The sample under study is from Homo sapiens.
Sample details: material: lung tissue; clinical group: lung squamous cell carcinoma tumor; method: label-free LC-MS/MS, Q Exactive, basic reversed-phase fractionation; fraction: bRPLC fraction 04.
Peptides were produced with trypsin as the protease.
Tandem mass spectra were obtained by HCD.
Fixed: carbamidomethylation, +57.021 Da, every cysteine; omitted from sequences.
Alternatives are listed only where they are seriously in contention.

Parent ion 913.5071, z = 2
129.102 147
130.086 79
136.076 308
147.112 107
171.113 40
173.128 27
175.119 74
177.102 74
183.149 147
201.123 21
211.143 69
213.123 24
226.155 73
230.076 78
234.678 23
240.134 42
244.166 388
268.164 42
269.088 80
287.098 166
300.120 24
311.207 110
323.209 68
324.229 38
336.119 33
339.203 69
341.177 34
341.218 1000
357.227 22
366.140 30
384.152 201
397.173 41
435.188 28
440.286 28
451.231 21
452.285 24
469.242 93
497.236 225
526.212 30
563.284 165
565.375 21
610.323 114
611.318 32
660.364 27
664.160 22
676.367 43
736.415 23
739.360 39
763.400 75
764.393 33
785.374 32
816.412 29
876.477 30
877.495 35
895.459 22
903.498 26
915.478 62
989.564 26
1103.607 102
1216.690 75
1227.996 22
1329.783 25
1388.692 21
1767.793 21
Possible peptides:
1. (+43.01)-DAGPLLISLKDGYVPPK: 99%
Mods: carbamylation on the N-terminus | Elemental formula: C84H136N20O25 | Monoisotopic mass: 1824.9986 Da | Mass error: +0.6 ppm | Matched intensity: 75% | Backbone bonds with an ion: 12 of 16 | Species: Homo sapiens | Observed mass: 1825.000 Da
Assignments: 341.22: y3, 244.17: y2, 136.08: Imm-Y, 497.24: b5, 384.15: b4, 287.10: b3, 183.15: internal PL-CO, 129.10: y1-H2O, 610.32: b6, 147.11: y1, 1103.61: y10, 469.24: a5, 269.09: b3-H2O, 130.09: y1-NH3, 230.08: b2, 1216.69: y11, 226.16: y2-H2O, 211.14: internal PL, 339.20: internal AGPL, 323.21: y3-H2O, 268.16: internal GPL, 324.23: internal PLL, 336.12: internal DGY, 366.14: b4-H2O, 440.29: y4, 435.19: internal DGYV, 660.36: y6, 173.13: internal IS-CO, 903.50: y8, 1329.78: y12, 201.12: internal IS